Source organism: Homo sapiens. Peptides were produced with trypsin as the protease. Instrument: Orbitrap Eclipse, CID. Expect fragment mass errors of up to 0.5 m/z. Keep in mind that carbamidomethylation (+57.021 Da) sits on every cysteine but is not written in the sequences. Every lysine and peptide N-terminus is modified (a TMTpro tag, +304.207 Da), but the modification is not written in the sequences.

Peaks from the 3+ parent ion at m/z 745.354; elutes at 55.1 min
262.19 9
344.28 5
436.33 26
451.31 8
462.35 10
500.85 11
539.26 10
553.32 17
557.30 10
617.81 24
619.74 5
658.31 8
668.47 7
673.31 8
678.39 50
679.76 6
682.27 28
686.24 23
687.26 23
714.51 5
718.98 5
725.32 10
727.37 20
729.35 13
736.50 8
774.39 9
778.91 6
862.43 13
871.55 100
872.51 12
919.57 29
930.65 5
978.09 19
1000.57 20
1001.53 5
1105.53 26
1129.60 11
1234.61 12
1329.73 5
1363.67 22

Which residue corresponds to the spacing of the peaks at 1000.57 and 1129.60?
Observed difference: 129.03. Matching residue: glutamate (E). Residue mass: 129.04.

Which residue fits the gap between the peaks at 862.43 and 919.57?
The spacing comes out at 57.14. That corresponds to glycine (G), residue mass 57.02.

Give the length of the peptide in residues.
17 amino acid residues.

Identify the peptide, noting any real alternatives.
1. DEEPSGWEEPSPQSISR | very strong, 99%

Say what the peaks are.
y2+ (262.19), y6++ (344.28), y8++ (436.33), y4+ (462.35), y9++ (500.85), b7++ (553.32), b8++ (617.81), y11++ (658.31), b9-H2O++ (673.31), b3+ (678.39), b9++ (682.27), y7+ or b11++ (774.39), y14++ (778.91), b5+ (862.43), y8+ (871.55), y8+ iso1 (872.51), b6+ (919.57), b14++ (930.65), b15-H2O++ (978.09), y9+ (1000.57), y9+ iso1 (1001.53), b7+ (1105.53), y10+ (1129.60), b8+ (1234.61), b9+ (1363.67)

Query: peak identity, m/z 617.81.
m/z 617.81 is due to b8++, that is, the first 8 residues (DEEPSGWE), charge 2+.

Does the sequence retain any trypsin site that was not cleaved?
No site was missed.